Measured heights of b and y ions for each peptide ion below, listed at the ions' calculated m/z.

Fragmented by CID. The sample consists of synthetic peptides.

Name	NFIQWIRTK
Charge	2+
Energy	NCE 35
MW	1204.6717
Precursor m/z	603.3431
| mass | Intensity | Ion |
| ---: | ---: | ---: |
| 248.160 | 6 | y2 |
| 262.119 | 29 | b2 |
| 352.216 | 1 | y5^2 |
| 375.203 | 56 | b3 |
| 404.262 | 39 | y3 |
| 416.245 | 5 | y6^2 |
| 472.787 | 60 | y7^2 |
| 479.767 | 2 | b7^2 |
| 503.261 | 9 | b4 |
| 517.346 | 36 | y4 |
| 530.290 | 7 | b8^2 |
| 546.322 | 28 | y8^2 |
| 689.341 | 15 | b5 |
| 703.425 | 84 | y5 |
| 802.425 | 7 | b6 |
| 831.484 | 100 | y6 |
| 944.568 | 47 | y7 |
| 958.526 | 15 | b7 |
| 1059.573 | 10 | b8 |

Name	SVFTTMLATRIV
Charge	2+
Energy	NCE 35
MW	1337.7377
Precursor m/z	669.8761
| mass | Intensity | Ion |
| ---: | ---: | ---: |
| 231.170 | 3 | y2 |
| 387.271 | 3 | y3 |
| 488.319 | 3 | y4 |
| 554.795 | 100 | b10^2 |
| 559.356 | 2 | y5 |
| 611.337 | 81 | b11^2 |
| 780.396 | 1 | b7 |
| 851.433 | 1 | b8 |
| 952.481 | 2 | b9 |
| 1108.582 | 31 | b10 |

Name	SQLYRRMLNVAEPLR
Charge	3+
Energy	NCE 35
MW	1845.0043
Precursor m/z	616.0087
| mass | Intensity | Ion |
| ---: | ---: | ---: |
| 175.119 | 4 | y1 |
| 216.098 | 4 | b2 |
| 288.203 | 2 | y2 |
| 329.182 | 3 | b3 |
| 385.256 | 49 | y3 |
| 402.727 | 7 | b6^2 |
| 456.269 | 1 | y8^2 |
| 468.248 | 5 | b7^2 |
| 492.245 | 1 | b4 |
| 514.298 | 16 | y4 |
| 521.789 | 2 | y9^2 |
| 524.790 | 3 | b8^2 |
| 581.811 | 10 | b9^2 |
| 585.336 | 30 | y5 |
| 599.840 | 6 | y10^2 |
| 631.345 | 11 | b10^2 |
| 648.346 | 2 | b5 |
| 666.864 | 23 | b11^2 |
| 684.404 | 11 | y6 |
| 731.385 | 100 | b12^2 |
| 759.422 | 2 | y12^2 |
| 779.912 | 10 | b13^2 |
| 798.447 | 17 | y7 |
| 804.448 | 1 | b6 |
| 815.964 | 2 | y13^2 |
| 836.454 | 82 | b14^2 |
| 911.531 | 4 | y8 |
| 1042.571 | 4 | y9 |